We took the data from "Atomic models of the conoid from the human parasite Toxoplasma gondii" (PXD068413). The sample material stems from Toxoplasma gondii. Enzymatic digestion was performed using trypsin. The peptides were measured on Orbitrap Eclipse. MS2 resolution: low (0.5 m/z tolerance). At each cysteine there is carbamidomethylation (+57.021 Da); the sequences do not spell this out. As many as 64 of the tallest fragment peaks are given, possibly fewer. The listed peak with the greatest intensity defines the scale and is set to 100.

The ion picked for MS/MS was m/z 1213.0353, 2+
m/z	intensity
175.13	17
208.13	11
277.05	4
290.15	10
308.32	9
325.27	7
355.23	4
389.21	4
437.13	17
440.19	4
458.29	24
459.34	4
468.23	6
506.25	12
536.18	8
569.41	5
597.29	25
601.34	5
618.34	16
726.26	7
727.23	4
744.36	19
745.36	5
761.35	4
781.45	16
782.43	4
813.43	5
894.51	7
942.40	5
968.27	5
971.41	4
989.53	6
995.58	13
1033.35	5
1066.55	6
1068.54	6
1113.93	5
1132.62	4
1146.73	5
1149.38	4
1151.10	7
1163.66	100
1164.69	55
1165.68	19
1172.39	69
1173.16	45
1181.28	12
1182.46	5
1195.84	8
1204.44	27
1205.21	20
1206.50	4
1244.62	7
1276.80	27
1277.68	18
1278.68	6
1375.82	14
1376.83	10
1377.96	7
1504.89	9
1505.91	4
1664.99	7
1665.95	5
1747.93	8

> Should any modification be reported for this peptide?
Yes. On the peptide: oxidation on M6.

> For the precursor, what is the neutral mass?
2424.056 Da, from (m/z − 1.00728) × 2.

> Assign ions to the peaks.
175.13 y1, 290.15 y2, 458.29 y4, 618.34 y5, 781.45 y6, 894.51 y7, 995.58 y8, 1066.55 y9, 1163.66 y10, 1276.80 y11, 1375.82 y12, 1504.89 y13, 1664.99 y14, 325.27 b3, 761.35 b6, 601.34 y5-NH3, 1146.73 y10-NH3, 208.13 b2-H2O, 308.32 b3-NH3, 468.23 b4-NH3, 597.29 b5-NH3, 744.36 b6-NH3, 1033.35 b8-NH3, 1132.62 b9-NH3, 1244.62 b10-H2O, 1204.44 prec-H2O(2+), 459.34 y4 M+1, 745.36 b6-NH3 M+1, 782.43 y6 M+1, 1164.69 y10 M+1, 1277.68 y11 M+1, 1376.83 y12 M+1, 1505.91 y13 M+1, 1665.95 y14 M+1

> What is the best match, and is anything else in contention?
QPVCEM(+15.99)CEVLPATLYCPADR
Certainty: almost certain, 99%
Other candidates: -

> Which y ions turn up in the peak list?
y1, y2, y4, y5, y6, y7, y8, y9, y10, y11, y12, y13 and y14.

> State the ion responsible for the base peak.
The peak at m/z 1163.66 is assigned to y10, which represents the last 10 residues (PATLYCPADR), charge 1+.

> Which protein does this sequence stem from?
B-box zinc finger domain-containing protein (TGME49_242320, A0A125YZK2), residues 235 to 254.

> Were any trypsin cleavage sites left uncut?
None.